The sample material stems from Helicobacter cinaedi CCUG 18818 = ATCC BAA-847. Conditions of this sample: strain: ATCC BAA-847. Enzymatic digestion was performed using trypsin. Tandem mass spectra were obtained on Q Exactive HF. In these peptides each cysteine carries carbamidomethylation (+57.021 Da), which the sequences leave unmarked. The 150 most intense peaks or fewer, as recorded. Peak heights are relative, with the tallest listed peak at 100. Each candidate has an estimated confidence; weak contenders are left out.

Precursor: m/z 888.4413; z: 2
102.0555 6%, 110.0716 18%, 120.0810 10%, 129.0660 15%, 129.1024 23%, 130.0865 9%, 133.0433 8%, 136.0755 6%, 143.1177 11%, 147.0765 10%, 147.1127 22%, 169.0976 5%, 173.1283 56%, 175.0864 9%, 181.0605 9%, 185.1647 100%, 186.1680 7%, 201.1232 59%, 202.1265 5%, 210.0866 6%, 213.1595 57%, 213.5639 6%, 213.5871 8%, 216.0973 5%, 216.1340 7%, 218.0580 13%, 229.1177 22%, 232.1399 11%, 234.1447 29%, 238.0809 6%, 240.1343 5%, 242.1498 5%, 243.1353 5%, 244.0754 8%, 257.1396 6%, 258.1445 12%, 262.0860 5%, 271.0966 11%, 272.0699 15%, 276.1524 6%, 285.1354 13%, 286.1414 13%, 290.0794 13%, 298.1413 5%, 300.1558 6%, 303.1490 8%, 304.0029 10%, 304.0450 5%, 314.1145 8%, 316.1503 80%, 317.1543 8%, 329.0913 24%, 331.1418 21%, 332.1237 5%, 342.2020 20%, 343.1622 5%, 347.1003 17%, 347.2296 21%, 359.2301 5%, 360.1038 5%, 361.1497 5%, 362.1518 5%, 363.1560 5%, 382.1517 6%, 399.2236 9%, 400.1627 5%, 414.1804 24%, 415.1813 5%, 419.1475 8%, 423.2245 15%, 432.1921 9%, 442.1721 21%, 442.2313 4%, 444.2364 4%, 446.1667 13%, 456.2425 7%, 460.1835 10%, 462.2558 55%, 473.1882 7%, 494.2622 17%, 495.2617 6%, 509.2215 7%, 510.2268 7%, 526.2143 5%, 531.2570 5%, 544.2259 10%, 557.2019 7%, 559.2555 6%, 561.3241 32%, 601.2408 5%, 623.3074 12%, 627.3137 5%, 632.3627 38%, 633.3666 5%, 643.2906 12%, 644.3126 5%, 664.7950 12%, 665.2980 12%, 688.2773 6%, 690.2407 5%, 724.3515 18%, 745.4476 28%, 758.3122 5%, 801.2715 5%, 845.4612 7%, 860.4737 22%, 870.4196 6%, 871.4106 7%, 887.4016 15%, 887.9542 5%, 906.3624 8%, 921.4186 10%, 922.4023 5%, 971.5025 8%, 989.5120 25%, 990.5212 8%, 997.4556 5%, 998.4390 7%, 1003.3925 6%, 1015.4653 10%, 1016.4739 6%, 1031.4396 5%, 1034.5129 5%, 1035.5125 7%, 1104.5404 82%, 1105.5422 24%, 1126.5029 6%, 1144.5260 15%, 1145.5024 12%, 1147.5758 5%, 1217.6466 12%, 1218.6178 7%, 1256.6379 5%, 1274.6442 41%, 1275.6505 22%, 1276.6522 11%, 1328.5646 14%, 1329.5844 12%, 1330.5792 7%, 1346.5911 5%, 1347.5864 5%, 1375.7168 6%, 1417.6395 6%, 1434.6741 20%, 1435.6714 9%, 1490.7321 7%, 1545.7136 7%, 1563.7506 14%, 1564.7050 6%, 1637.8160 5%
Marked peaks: 102.06 = imm. E, 129.10 = y1-H2O, 130.09 = y1-NH3, 133.04 = imm. C(cam), 147.11 = y1, 173.13 = LS-CO internal, 185.16 = a2, 186.17 = a2 M+1, 201.12 = LS internal, 202.13 = LS internal M+1, 213.16 = b2, 216.13 = y2-H2O, 218.06 = CG internal, 229.12 = VE internal, 234.14 = y2, 262.09 = EC-CO internal, 272.07 = EC-H2O internal, 286.14 = GID internal, 290.08 = EC internal, 298.14 = DLS-H2O internal, 300.16 = DLA internal, 316.15 = DLS internal, 317.15 = DLS internal M+1, 329.09 = ECG-H2O internal, 331.14 = CGI internal, 342.20 = b3, 347.10 = ECG internal, 347.23 = y3, 360.10 = DED internal, 399.22 = DLAV internal, 415.18 = GIDE internal, 446.17 = VECG internal, 460.18 = ECGI internal, 462.26 = y4, 473.19 = IDED internal, 531.26 = a5, 559.26 = b5, 561.32 = y5, 632.36 = y6, 633.37 = y6 M+1, 745.45 = y7, 860.47 = y8, 971.50 = y9-H2O, 989.51 = y9, 990.52 = y9 M+1, 1031.44 = b9, 1104.54 = y10, 1105.54 = y10 M+1, 1126.50 = b10-H2O, 1144.53 = b10, 1256.64 = y12-H2O, 1274.64 = y12, 1275.65 = y12 M+1, 1276.65 = y12 M+2, 1417.64 = y13-NH3, 1434.67 = y13, 1435.67 = y13 M+1, 1545.71 = y14-H2O
Possible sequences:
* LVECGIDEDLAVDLSK - 99%
Chemical formula: C75H126N18O29S